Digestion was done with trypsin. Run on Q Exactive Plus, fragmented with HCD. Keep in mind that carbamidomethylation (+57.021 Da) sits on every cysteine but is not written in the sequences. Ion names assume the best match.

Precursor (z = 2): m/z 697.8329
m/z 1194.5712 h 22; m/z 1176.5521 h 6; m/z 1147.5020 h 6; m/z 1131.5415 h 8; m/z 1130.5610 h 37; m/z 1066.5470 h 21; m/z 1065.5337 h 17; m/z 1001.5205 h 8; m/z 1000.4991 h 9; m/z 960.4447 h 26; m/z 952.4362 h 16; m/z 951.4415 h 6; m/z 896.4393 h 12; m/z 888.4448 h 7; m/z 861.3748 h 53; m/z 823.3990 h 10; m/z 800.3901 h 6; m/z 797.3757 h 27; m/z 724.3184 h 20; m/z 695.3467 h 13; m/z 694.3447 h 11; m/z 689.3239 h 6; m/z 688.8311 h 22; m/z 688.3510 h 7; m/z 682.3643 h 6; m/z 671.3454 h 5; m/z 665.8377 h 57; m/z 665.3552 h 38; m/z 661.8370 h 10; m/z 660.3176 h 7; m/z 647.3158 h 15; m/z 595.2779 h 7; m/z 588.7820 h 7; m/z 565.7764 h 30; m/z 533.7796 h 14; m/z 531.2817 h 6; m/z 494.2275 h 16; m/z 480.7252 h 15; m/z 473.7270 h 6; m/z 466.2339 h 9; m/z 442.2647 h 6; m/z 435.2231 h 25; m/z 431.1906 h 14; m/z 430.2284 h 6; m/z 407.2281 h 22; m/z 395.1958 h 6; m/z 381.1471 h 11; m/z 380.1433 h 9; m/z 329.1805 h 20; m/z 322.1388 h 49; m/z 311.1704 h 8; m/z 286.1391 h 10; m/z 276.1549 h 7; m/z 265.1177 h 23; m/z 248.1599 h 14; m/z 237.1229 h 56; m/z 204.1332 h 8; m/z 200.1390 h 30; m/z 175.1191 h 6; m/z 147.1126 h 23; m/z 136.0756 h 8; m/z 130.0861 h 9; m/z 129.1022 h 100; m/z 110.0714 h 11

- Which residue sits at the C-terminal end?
  K, that is, lysine.

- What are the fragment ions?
  147.1126 y1 +K
248.1599 y2 +T
395.1958 y3 +M[+15.9949]
466.2339 y4 +A
595.2779 y5 +E
724.3184 y6 +E
861.3748 y7 +H
431.1906 y7^2
960.4447 y8 +V
480.7252 y8^2
1130.5610 y10 +GL
565.7764 y10^2
647.3158 y11^2 +Y
265.1177 b2 +TY
322.1388 b3 +G
435.2231 b4 +L
671.3454 b6 +VH
800.3901 b7 +E
1147.5020 b10 +EAM[+15.9949]
129.1022 y1-18
130.0861 y1-17
660.3176 y6-64
797.3757 y7-64
896.4393 y8-64
1066.5470 y10-64
533.7796 y10-64^2
237.1229 a2
407.2281 a4
665.8377 precursor-64^2
688.8311 precursor-18^2
689.3239 precursor-17^2
110.0714 Imm-H
136.0756 Imm-Y

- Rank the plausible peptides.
  1. TYGLVHEEAM[+15.9949]TK (0.99)
Probably co-isolated: AKELEQSLAM[+15.9949]EK/2 at m/z 696.86, with b2 200.1390, y2 276.1549, b3 329.1805, b4 442.2647, y4 494.2275, y6 694.3447, y8 951.4415